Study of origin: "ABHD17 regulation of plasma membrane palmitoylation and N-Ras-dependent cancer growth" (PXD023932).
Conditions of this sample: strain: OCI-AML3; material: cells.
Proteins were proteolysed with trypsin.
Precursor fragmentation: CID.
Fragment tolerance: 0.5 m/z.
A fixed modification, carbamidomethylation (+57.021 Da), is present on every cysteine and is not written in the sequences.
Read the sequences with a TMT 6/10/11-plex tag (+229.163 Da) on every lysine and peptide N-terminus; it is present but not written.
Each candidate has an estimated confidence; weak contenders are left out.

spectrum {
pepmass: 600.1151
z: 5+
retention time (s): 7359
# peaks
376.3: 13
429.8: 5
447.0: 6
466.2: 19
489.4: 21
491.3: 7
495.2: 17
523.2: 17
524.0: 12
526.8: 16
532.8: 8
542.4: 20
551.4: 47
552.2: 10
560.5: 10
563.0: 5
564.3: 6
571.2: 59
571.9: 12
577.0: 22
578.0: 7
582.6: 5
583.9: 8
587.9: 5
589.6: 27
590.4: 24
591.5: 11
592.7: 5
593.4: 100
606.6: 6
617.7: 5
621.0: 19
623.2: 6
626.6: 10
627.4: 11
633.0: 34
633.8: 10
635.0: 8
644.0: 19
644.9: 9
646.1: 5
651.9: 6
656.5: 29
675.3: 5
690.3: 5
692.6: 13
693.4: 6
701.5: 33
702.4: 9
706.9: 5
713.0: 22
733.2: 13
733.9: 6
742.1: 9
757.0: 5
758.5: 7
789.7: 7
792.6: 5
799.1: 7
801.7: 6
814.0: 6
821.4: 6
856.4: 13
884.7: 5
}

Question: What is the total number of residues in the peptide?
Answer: Peptide length = 22 residues.

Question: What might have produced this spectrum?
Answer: LIQFHFHWGSLDGQGSEHTVDK (prob. 95%)

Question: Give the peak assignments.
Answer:
- 376.3: y1
- 491.3: y2
- 551.4: y8 2+
- 571.2: b12 3+
- 577.0: b7 2+
- 633.0: b14 3+
- 644.0: y10 2+
- 701.5: y11 2+
- 742.1: b10 2+
- 856.4: b12 2+

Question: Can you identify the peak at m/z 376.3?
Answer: The identity of the m/z 376.3 peak is y1: the last residue (K), charge 1+.

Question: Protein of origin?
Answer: Carbonic anhydrase 2 (CA2, P00918), residues 90 to 111.

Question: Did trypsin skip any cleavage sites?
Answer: None.

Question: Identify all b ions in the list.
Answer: b7, b10, b12 and b14.